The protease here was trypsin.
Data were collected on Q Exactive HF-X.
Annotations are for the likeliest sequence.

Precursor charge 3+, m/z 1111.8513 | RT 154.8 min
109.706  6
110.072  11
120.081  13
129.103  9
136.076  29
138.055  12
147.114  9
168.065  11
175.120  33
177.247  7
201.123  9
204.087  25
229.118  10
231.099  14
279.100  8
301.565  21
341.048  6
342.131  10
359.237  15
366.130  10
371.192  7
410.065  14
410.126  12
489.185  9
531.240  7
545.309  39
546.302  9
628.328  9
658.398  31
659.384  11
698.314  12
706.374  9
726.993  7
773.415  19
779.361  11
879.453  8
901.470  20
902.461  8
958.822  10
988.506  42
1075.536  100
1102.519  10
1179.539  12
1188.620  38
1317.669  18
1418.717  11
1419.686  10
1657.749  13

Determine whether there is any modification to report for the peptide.
No, there is none to report.

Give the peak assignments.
{"175.120": "y1 +R", "359.237": "y3 +AI", "545.309": "y5 +GE", "658.398": "y6 +I", "773.415": "y7 +D", "901.470": "y8 +Q", "988.506": "y9 +S", "1075.536": "y10 +S", "1188.620": "y11 +I", "1317.669": "y12 +E", "1418.717": "y13 +T", "279.100": "b2 +YD", "366.130": "b3 +S", "1179.539": "b11", "698.314": "b13(2+) +TD", "1657.749": "b15 +YV", "201.123": "VT internal", "229.118": "DL internal", "231.099": "ET internal", "371.192": "AADL internal", "489.185": "EETE internal", "136.076": "immonium Y"}

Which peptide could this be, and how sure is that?
YDSSAADLEKVTDYVEETEISSQDIGEAIR, probability 99%

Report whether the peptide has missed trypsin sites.
1 missed: after K10.

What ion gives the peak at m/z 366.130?
The peak at m/z 366.130 is b3: the first 3 residues (YDS), charge 1+.

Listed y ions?
y1, y3, y5, y6, y7, y8, y9, y10, y11, y12 and y13.

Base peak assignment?
The peak at m/z 1075.536 is assigned to y10, which represents the last 10 residues (SSQDIGEAIR), charge 1+.